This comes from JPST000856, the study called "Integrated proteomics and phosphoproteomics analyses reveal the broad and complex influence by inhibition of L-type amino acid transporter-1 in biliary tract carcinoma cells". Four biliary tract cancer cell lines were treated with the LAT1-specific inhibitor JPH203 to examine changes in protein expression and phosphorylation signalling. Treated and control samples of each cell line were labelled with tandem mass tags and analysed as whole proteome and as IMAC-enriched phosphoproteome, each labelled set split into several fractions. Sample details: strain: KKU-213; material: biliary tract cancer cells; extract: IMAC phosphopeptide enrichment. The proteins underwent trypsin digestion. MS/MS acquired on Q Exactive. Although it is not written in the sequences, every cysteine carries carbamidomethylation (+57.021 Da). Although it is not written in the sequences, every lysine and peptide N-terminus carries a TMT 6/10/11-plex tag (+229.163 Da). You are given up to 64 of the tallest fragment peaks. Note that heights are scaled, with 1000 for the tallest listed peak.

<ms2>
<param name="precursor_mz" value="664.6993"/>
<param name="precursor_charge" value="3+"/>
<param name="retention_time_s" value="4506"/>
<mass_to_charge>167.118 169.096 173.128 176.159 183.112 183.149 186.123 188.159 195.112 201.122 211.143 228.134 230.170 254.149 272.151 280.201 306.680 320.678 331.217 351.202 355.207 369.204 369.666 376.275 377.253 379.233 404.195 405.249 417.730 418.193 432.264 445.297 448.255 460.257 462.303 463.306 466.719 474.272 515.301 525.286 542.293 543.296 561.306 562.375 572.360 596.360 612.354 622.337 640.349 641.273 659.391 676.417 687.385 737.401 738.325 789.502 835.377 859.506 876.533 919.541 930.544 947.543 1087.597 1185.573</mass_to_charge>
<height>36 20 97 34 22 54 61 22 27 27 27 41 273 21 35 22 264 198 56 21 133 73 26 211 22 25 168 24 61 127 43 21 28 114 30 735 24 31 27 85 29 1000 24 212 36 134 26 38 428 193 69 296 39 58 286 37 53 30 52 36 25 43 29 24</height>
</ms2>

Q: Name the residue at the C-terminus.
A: That is lysine (K).

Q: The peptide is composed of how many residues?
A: Residues: 14.

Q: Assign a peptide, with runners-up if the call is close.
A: TET[Phospho]PPPLASLNVSK
Probability correct: 0.99
Other possibilities: none close

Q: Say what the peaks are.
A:
167.118	PP-CO internal
173.128	SL-CO internal
183.112	SL-H2O internal
183.149	PL-CO internal
195.112	PP internal
201.122	SL internal
211.143	PL internal
228.134	LN internal
230.170	cleaved tag
331.217	b1
376.275	y1
379.233	PPLA internal
405.249	PPPL internal
432.264	a2
445.297	y2-H2O
460.257	b2
463.306	y2
543.296	b3-H3PO4
562.375	y3
640.349	b4-H3PO4
641.273	b3
659.391	y4-NH3
676.417	y4
737.401	b5-H3PO4
738.325	b4
789.502	y5
835.377	b5
859.506	y6-NH3
876.533	y6
930.544	y7-NH3
947.543	b7-H3PO4
1185.573	b9-H2O

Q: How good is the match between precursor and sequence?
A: The calculated value is m/z 664.6988, and the resulting error is +0.7 ppm.

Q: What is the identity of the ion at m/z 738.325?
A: m/z 738.325 is assigned as b4, that is, the first 4 residues (TETP), charge 1+.